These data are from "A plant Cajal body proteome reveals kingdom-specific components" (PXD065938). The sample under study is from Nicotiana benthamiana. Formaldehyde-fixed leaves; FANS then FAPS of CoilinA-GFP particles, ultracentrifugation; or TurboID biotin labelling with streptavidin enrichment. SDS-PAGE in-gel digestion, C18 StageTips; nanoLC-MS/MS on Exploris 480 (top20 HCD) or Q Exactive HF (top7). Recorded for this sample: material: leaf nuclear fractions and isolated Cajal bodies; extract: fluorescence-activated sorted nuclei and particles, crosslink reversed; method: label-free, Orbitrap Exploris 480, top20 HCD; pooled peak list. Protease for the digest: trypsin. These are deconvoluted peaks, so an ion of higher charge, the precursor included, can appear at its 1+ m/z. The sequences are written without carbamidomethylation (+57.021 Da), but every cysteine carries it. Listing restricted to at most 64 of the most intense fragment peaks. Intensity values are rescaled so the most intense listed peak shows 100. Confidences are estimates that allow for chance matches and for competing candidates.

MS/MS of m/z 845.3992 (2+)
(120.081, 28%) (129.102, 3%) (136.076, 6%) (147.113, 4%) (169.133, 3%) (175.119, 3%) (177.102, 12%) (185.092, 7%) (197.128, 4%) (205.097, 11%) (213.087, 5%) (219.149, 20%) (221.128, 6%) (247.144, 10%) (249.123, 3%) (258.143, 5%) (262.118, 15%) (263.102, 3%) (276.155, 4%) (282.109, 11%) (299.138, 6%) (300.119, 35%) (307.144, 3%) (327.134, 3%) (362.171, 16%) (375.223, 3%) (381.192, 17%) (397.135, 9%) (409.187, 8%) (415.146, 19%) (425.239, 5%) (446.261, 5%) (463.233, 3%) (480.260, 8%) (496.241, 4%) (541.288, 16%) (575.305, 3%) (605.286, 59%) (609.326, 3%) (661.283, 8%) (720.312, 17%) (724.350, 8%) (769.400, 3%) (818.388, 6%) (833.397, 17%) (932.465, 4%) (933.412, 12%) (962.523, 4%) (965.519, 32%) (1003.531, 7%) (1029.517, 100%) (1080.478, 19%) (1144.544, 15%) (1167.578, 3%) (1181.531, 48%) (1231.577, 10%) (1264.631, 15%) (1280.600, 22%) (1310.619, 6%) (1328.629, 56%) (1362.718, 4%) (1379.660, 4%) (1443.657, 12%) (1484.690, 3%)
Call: VFDPSDPVLDPM(ox)WR, 0.80 / VFDPSDPVLDPMW(ox)R, 0.15
The doubt is over which residue is modified.
Source protein: Photosystem II CP47 reaction center protein (psbB, Q3C1K3)
Residues: 44-57
Neutral mass: 1688.784 Da
Assignments for the leading candidate:
120.081 immonium F
169.133 int. PV-CO
175.119 y1
185.092 int. PS
197.128 int. PV
213.087 int. DP
219.149 a2
247.144 b2
263.102 int. FD
282.109 int. DPS-H2O
300.119 int. DPS
362.171 b3
415.146 int. DPSD
425.239 int. DPVL
496.241 int. PSDPV
541.288 y4-CH4SO
605.286 y4
609.326 int. PSDPVL
661.283 b6
720.312 y5
769.400 y6-CH4SO
833.397 y6
932.465 y7
965.519 y8-CH4SO
1029.517 y8
1144.544 y9
1167.578 y10-CH4SO
1231.577 y10
1264.631 y11-CH4SO
1310.619 y11-H2O
1328.629 y11
1379.660 y12-CH4SO
1443.657 y12